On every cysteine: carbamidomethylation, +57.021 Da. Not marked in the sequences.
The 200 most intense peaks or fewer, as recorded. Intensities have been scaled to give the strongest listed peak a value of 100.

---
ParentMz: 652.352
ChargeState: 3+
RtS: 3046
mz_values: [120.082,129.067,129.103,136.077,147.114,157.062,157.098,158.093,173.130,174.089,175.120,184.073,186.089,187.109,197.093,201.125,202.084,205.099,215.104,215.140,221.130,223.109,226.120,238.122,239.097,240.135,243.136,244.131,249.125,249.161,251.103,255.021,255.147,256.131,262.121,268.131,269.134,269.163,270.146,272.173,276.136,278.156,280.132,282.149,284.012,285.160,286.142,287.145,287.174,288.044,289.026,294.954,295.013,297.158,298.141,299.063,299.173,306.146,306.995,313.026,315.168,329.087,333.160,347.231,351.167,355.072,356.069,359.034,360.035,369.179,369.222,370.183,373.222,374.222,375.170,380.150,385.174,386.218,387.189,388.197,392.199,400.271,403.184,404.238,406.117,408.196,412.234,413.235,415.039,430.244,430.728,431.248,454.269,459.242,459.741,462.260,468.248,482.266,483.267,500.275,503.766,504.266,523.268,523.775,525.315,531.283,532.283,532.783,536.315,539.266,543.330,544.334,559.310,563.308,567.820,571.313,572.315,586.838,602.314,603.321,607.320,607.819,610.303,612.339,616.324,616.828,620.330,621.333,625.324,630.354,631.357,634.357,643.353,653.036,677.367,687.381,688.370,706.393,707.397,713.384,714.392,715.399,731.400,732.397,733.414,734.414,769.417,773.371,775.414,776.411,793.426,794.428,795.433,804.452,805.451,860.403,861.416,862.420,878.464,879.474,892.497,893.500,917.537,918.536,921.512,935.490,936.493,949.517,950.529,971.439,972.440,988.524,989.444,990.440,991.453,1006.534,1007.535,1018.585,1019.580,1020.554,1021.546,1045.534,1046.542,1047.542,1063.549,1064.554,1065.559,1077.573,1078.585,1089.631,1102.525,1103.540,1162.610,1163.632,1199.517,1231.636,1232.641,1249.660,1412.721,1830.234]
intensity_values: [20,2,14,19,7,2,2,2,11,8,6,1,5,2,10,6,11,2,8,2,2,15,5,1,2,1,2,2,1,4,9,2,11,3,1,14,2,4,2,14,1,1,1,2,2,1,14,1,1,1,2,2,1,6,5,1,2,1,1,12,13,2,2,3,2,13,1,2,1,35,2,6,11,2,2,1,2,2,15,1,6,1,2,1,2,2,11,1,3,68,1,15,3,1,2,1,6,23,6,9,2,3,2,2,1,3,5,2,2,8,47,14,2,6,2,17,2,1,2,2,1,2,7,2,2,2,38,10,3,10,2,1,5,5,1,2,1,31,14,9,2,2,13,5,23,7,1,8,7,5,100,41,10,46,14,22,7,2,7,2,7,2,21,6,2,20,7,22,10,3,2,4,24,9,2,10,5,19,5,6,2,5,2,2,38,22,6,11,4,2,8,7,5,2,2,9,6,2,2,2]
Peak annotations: 175.120: y1, 272.173: y2, 373.222: y3, 430.244: y4, 543.330: y5, 706.393: y6, 793.426: y7, 892.497: y8, 949.517: y9, 1020.554: y10, 1077.573: y11, 531.283: b5, 630.354: b6, 731.400: b7, 878.464: b8, 935.490: b9, 468.248: b9^2, 1006.534: b10, 503.766: b10^2, 1063.549: b11, 532.283: b11^2, 1162.610: b12, 1249.660: b13, 625.324: b13^2, 1412.721: b14, 158.093: y1-NH3, 255.147: y2-NH3, 412.234: y4-H2O, 525.315: y5-H2O, 775.414: y7-H2O, 612.339: b6-H2O, 713.384: b7-H2O, 430.728: b8-H2O^2, 459.242: b9-H2O^2, 459.741: b9-NH3^2, 988.524: b10-H2O, 1045.534: b11-H2O, 523.268: b11-H2O^2, 1231.636: b13-H2O, 616.324: b13-H2O^2, 129.067: int GA, 129.103: int GV-CO, 157.098: int GV, 173.130: int SI-CO, 186.089: int GAG, 187.109: int VS, 201.125: int SI, 205.099: int FG, 215.104: int DV, 221.130: int TF-CO, 223.109: int SY-CO, 226.120: int GVS-H2O, 238.122: int GTP-H2O, 244.131: int GVS, 249.125: int TF, 251.103: int SY, 256.131: int GTP, 276.136: int FGA, 285.160: int GAGV, 306.146: int TFG, 315.168: int AGVS, 333.160: int FGAG, 403.184: int SISD, 120.082: imm(F), 136.077: imm(Y), 374.222: y3 13C, 413.235: y4-H2O 13C, 431.248: y4 13C, 504.266: b10^2 13C, 532.783: b11^2 13C, 544.334: y5 13C, 616.828: b13-H2O^2 13C, 631.357: b6 13C, 707.397: y6 13C, 714.392: b7-H2O 13C, 732.397: b7 13C, 776.411: y7-H2O 13C, 794.428: y7 13C, 795.433: y7 13C2, 879.474: b8 13C, 893.500: y8 13C, 936.493: b9 13C, 950.529: y9 13C, 1007.535: b10 13C, 1046.542: b11-H2O 13C, 1047.542: b11-H2O 13C2, 1064.554: b11 13C, 1065.559: b11 13C2, 1078.585: y11 13C, 1232.641: b13-H2O 13C
Putative peptide: KSISDVTFGAGVSYIGTPR
Confidence in the match: very strong, 99%
Modifications: none
Elemental formula: C87H139N23O28
Explained intensity: 57%
Cleavages seen: 14 of 18
Protein match: Condensin-2 complex subunit D3 (NCAPD3, P42695)
Location: 1418-1436
Measured neutral mass: 1954.034 Da
Residues whose order the peaks leave open: K1-D5

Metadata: The specimen is from Homo sapiens. Frag. method: HCD.